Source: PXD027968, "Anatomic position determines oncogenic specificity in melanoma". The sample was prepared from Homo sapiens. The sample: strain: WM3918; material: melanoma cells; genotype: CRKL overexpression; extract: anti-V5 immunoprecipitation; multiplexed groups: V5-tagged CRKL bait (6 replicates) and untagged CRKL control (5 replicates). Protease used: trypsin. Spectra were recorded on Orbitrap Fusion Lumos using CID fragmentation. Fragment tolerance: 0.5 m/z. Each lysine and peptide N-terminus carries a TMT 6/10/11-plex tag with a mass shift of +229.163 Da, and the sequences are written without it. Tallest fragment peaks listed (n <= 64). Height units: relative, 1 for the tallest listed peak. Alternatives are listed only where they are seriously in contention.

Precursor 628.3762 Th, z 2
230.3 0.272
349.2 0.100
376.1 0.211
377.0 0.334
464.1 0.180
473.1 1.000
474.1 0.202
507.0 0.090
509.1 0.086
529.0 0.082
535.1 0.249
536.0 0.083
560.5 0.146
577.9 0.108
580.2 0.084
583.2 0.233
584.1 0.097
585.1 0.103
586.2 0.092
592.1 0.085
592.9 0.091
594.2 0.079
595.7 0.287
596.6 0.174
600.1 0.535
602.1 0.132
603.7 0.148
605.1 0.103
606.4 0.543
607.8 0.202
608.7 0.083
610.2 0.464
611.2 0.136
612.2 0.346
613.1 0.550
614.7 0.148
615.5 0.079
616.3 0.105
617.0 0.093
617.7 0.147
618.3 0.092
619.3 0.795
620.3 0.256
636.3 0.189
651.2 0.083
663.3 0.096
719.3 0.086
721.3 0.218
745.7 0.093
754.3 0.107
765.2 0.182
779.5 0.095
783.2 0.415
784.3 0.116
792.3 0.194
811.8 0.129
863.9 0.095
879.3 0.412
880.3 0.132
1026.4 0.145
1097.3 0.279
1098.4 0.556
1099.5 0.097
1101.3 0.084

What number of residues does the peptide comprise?
7 residues in total.

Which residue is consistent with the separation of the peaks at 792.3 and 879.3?
The gap is 87.0, which matches serine (S), residue mass 87.0.

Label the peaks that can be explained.
- y(1) +K, 376.1
- y(2) +P, 473.1
- y(4) +TF, 721.3
- y(5) +A, 792.3
- y(6) +S, 879.3
- b(1) +F, 377.0
- b(2) +S, 464.1
- b(3) +A, 535.1
- b(4) +T, 636.3
- b(5) +F, 783.2
- b(5)-18, 765.2
- a(3), 507.0
- precursor-18^2, 619.3
- y(2) M+1, 474.1
- b(3) M+1, 536.0
- b(5) M+1, 784.3

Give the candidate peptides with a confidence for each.
#1 FSATFPK - 99%

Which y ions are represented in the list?
y1, y2, y4, y5 and y6.

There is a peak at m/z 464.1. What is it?
The peak at m/z 464.1 is assigned to b(2), which represents the first 2 residues (FS), charge 1+.